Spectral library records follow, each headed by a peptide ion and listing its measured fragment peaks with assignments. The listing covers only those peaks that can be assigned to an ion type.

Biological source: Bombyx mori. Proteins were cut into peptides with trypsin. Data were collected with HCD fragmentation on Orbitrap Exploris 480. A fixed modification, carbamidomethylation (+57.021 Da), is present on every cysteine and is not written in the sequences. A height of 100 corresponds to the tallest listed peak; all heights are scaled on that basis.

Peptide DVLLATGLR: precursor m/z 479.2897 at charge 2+
(112.087, 3%) Imm-R-NH3; (158.093, 6%) y_1-NH3; (175.119, 28%) y_1; (187.108, 100%) a_2;
(199.181, 19%) int. LL-CO; (215.103, 64%) b_2; (227.175, 10%) int. LL; (271.176, 3%) y_2-NH3;
(328.188, 22%) b_3; (343.199, 4%) int. LATG; (345.224, 8%) y_3; (429.245, 5%) y_4-NH3;
(446.273, 22%) y_4; (499.301, 4%) y_5-H2O; (500.286, 4%) y_5-NH3; (517.310, 82%) y_5;
(612.384, 3%) y_6-H2O; (613.370, 3%) y_6-NH3; (630.395, 71%) y_6; (743.479, 54%) y_7
Confidence: secure, 99%

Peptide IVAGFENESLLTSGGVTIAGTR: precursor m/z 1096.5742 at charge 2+
(171.113, 9%) int. VA; (175.119, 15%) y_1; (185.165, 26%) a_2; (213.160, 24%) b_2;
(244.094, 9%) int. EN; (276.135, 10%) int. AGF; (284.197, 7%) b_3; (333.189, 17%) y_3;
(341.219, 8%) b_4; (404.229, 31%) y_4; (517.312, 9%) y_5; (618.360, 23%) y_6;
(774.451, 12%) y_8; (860.416, 9%) b_8; (918.501, 62%) y_10; (1019.550, 100%) y_11;
(1132.634, 81%) y_12; (1245.717, 33%) y_13; (1332.750, 58%) y_14; (1461.795, 21%) y_15;
(1575.838, 31%) y_16; (1687.850, 7%) y_17-NH3; (1704.879, 29%) y_17; (1908.984, 6%) y_19;
(1980.005, 9%) y_20
Confidence: probable, 90%